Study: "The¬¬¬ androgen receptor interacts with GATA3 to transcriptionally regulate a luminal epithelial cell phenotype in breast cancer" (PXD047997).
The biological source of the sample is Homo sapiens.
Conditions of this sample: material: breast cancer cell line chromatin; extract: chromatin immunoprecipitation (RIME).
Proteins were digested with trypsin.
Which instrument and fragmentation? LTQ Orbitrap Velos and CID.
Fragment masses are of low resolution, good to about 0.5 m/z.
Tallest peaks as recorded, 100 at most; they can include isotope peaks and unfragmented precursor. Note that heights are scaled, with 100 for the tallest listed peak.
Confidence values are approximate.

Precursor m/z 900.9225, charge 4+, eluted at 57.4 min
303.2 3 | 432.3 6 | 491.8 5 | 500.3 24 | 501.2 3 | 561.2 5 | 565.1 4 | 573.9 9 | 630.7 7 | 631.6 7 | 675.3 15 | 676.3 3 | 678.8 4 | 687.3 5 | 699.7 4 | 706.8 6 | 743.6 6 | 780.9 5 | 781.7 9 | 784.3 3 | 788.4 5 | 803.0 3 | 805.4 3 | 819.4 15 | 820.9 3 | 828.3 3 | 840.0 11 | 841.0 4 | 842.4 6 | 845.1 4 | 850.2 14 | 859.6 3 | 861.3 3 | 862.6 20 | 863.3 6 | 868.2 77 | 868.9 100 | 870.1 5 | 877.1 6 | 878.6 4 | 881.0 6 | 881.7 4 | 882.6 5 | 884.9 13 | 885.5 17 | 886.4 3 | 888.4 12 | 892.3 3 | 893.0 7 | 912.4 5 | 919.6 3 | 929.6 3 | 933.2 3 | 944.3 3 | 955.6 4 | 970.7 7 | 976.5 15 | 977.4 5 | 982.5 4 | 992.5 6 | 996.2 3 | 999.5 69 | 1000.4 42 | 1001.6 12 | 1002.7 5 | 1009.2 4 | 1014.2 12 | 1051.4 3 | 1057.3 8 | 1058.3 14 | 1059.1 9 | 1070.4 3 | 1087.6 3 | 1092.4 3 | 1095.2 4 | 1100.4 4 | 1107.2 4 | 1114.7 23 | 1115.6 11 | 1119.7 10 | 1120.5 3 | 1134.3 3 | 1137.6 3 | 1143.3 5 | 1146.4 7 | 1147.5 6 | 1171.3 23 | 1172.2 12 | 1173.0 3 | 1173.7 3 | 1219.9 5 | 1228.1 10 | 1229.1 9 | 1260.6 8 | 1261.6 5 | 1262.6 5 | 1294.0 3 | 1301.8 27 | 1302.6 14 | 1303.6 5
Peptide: ADAQQN[Deamidated]KFNKDQQSAFYEILNM[Oxidation]PNLNEEQR
Match probability: 35%
Lower-ranked matches: ADAQQ[Deamidated]NKFNKDQQSAFYEILNM[Oxidation]PNLNEEQR, probability 20%; ADAQ[Deamidated]QNKFNKDQQSAFYEILNM[Oxidation]PNLNEEQR, probability 20%; ADAQQNKFN[Deamidated]KDQQSAFYEILNM[Oxidation]PNLNEEQR, probability 15%
Source protein: Immunoglobulin G-binding protein A (spa, P38507)
Interpreted peaks, taking the likeliest candidate: 303.2 y2 +QR, 432.3 y3 +E, 561.2 y4 +E, 675.3 y5 +N, 788.4 y6 +L, 999.5 y8 +PN, 500.3 y8²⁺, 1260.6 y10 +NM[Oxidation], 1058.3 b18²⁺, 1114.7 b19²⁺ +I, 1171.3 b20²⁺ +L, 819.4 b21³⁺ +N, 1301.8 b22²⁺ +M[Oxidation], 868.2 b22³⁺, 976.5 b25³⁺ +PNL, 1014.2 b26³⁺ +N, 885.5 y7-NH3, 573.9 b10²⁺ or y9²⁺, 1228.1 y20²⁺ or b21²⁺, 676.3 y5+i, 1000.4 y8+i